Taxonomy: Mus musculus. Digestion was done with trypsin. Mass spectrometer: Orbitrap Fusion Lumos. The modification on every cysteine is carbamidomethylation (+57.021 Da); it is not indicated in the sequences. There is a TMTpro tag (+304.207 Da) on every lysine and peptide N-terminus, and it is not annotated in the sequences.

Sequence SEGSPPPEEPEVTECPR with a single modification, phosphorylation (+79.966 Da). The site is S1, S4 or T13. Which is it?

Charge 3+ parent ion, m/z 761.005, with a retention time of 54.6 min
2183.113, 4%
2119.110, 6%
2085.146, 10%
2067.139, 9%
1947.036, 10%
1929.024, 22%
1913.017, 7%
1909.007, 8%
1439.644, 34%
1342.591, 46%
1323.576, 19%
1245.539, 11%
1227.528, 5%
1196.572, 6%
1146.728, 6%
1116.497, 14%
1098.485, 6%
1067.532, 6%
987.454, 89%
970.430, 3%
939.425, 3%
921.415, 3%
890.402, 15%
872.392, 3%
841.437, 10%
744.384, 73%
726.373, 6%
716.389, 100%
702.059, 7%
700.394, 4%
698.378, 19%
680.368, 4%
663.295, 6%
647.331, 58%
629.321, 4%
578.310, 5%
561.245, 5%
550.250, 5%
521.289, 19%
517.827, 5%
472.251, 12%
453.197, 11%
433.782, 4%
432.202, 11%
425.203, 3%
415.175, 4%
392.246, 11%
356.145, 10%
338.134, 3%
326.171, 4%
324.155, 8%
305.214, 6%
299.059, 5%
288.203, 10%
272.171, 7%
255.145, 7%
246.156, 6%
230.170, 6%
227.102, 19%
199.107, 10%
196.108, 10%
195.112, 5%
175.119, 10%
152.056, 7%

S4, not S1, is consistent with b1+ at 392.246, b2+ at 521.289 and b3+ at 578.310. The fragment evidence, y8+ at 987.454, y11+ at 1342.591 and y12+ at 1439.644, agrees with S4 but not with T13. site: S4 | peptide: SEGS(ph)PPPEEPEVTECPR.

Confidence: confident, 99%
Assigned peaks:
- y1+, 175.119
- internal PP, 195.112
- internal PE-CO, 199.107
- internal PE, 227.102
- y2-NH3+, 255.145
- y2+, 272.171
- cleaved tag, 305.214
- internal PPE, 324.155
- internal PEV, 326.171
- internal PEE-H2O, 338.134
- internal PEE, 356.145
- b1+, 392.246
- y3-NH3+, 415.175
- y3+, 432.202
- internal PPEE, 453.197
- b2+, 521.289
- internal PPPEE, 550.250
- y4+, 561.245
- b3+, 578.310
- b4-H3PO4+, 647.331
- b5-H3PO4+, 744.384
- b6-H3PO4+, 841.437
- y7-H2O+, 872.392
- y7+, 890.402
- y8-NH3+, 970.430
- y8+, 987.454
- b8-H3PO4+, 1067.532
- y9-H2O+, 1098.485
- y9+, 1116.497
- b9-H3PO4+, 1196.572
- y10-H2O+, 1227.528
- y10+, 1245.539
- y11+, 1342.591
- y12+, 1439.644